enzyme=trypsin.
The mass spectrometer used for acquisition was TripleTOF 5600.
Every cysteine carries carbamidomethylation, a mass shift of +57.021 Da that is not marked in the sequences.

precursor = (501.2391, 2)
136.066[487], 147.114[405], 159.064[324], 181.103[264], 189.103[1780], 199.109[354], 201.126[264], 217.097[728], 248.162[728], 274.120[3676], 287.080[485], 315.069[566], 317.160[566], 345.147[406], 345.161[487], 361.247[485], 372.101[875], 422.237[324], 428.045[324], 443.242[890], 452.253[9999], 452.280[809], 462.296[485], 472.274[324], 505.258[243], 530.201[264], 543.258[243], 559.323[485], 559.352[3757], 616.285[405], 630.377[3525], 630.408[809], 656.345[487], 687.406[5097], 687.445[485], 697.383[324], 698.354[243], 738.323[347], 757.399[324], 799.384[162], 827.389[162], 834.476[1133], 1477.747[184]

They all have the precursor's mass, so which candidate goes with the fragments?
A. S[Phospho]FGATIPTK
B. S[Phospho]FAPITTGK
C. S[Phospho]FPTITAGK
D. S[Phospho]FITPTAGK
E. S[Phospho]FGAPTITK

Best fit: E
Matched b and y fragment ions: 8 for A, 4 for B, 4 for C, 4 for D and 10 for E.

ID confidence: 99%
Ion assignments: 147.114 y1, 199.109 int. PT, 217.097 b2-H3PO4, 248.162 y2, 274.120 b3-H3PO4, 287.080 a2, 315.069 b2, 345.161 b4-H3PO4, 361.247 y3, 372.101 b3, 452.253 precursor-H3PO4++, 462.296 y4, 543.258 b6-H3PO4, 559.352 y5, 630.377 y6, 656.345 b7-H3PO4, 687.406 y7, 757.399 b8-H3PO4, 834.476 y8